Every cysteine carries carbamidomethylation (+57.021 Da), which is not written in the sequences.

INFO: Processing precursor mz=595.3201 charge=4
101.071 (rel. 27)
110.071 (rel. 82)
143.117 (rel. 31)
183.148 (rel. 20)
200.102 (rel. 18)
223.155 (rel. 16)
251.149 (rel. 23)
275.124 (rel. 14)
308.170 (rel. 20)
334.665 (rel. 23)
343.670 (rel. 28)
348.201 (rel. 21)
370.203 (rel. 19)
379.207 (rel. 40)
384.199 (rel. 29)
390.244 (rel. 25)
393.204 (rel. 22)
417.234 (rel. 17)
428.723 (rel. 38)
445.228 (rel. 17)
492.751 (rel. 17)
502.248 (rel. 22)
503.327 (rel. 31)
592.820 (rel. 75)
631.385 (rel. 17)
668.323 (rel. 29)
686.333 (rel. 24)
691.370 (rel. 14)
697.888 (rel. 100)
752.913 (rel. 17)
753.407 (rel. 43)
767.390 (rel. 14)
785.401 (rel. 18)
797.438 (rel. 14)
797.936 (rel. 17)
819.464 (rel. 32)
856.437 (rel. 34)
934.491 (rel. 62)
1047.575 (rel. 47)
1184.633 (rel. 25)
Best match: GIHHGPSVAQPIHLDSTQLSRK, 0.99
PTMs: none | Chemical formula: C103H168N34O31 | Error: -4.3 ppm | Cleavages seen: 14 of 21 | Protein: Kinetochore protein Spc24 (SPC24, Q8NBT2) | Residues: 162-183 | Organism: Homo sapiens | Order not shown by the fragments: G1-H3, P6-S7, P11-I12, S16-T17, S20-K22
Peak labels:
101.071	imm Q
110.071	imm H
143.117	a(2)+
200.102	internal AQ
223.155	internal IH-CO
251.149	internal IH
275.124	internal HH
308.170	b(3)+
334.665	b(7)-H2O++
343.670	b(7)++
348.201	internal PIH
384.199	b(8)-H2O++
390.244	y(3)+
393.204	b(8)++
417.234	a(4)+
428.723	b(9)++
445.228	b(4)+
492.751	b(10)++
502.248	b(5)+
503.327	y(4)+
592.820	y(10)++
631.385	y(5)+
668.323	b(7)-H2O+
686.333	b(7)+
697.888	y(12)++
752.913	y(13)-H2O++
753.407	y(13)-NH3++
767.390	b(8)-H2O+
785.401	b(8)+
797.438	y(14)++
797.936	y(14)++ M+1
819.464	y(7)+
856.437	b(9)+
934.491	y(8)+
1047.575	y(9)+
1184.633	y(10)+

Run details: The sample is from Homo sapiens. Conditions of this sample: strain: HEK293; material: cells; extract: total proteome; method: SILAC labelling; fraction: 09. Peptides were produced with trypsin as the protease. Method used for fragmentation: HCD.